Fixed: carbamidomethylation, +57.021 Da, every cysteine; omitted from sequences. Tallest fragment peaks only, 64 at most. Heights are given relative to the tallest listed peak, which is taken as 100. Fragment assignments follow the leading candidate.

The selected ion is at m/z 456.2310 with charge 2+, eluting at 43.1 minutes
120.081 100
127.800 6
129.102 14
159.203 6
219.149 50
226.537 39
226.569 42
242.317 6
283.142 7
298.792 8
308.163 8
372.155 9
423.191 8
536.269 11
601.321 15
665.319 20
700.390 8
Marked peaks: 423.191 -> y3 | 536.269 -> y4 | 665.319 -> y5 | 129.102 -> y1-H2O | 601.321 -> y5-CH4SO | 700.390 -> y6-CH4SO | 219.149 -> a2 | 120.081 -> immonium F
Interpretation: FVEIM(+15.99)EK
ID confidence: 98%
Modifications: oxidation on M5; Monoisotopic mass: 910.4470 Da; Intensity explained: 63%; Protein: Probable glycine dehydrogenase (decarboxylating) subunit 2 (gcvPB, A0A7V4KEP3); Residues: 432-438; Neutral mass: 910.447 Da

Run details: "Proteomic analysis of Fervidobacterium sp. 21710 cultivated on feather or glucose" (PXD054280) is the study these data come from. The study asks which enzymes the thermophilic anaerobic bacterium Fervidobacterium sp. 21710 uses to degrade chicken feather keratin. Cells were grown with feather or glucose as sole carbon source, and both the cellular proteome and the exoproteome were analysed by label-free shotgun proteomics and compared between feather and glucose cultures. Sample conditions: organism: Fervidobacterium sp; strain: DSM 21710; genome: CP126500. The digestion used trypsin. Measured on Orbitrap Exploris 480.